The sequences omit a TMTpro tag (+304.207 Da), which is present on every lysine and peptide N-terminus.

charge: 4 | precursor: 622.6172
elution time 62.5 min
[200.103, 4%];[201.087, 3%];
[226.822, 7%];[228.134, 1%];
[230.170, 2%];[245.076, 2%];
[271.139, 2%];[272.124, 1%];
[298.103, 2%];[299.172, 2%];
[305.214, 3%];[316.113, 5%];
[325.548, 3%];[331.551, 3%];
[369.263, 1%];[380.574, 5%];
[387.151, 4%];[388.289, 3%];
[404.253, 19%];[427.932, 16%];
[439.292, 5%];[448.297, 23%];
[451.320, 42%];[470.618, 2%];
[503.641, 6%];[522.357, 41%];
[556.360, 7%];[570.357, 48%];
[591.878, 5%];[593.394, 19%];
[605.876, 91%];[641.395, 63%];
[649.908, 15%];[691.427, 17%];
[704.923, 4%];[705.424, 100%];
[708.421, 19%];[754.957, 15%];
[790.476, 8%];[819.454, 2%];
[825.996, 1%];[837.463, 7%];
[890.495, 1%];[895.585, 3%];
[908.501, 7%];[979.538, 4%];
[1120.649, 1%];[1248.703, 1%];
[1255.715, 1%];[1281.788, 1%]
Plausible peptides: {"KGTPFAAQVAAEDAAK": "99%"}
Molecular formula: C93[13C]21H186N22[15N]6O32 | Precursor mass error: +3.3 ppm | Explained intensity: 82% | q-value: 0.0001 | Source protein: Small ribosomal subunit protein uS11 (rpsK, Q6MJ34) | Protein positions: 58-73 | Species: Bdellovibrio bacteriovorus | Order not fixed by the main ion series: G2-T3, P4-F5
Peak identities: 200.103 AQ internal, 201.087 AE internal, 228.134 QV internal, 245.076 ED internal, 271.139 AAQ internal, 272.124 AAE internal, 298.103 AED-H2O internal, 299.172 AQV internal, 305.214 whole tag, 316.113 AED internal, 369.263 b1^2+, 387.151 AAED internal, 439.292 b3-H2O^2+, 448.297 b3^2+, 451.320 y1, 522.357 y2, 570.357 b5^2+, 593.394 y3, 605.876 b6^2+, 641.395 b7^2+, 705.424 b8^2+, 708.421 y4, 754.957 b9^2+, 790.476 b10^2+, 819.454 y5-H2O, 825.996 b11^2+, 837.463 y5, 890.495 y6-H2O, 895.585 b3, 908.501 y6, 979.538 y7, 1281.788 b7

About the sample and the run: The sample was obtained from Bdellovibrio bacteriovorus HD100. Sample details: strain: HD100 and K-12 MG1655; material: cell pellet; genotype: wild type; medium: Ca/HEPES buffer. The digest was prepared with trypsin. Note that the instrument was Orbitrap Fusion Lumos.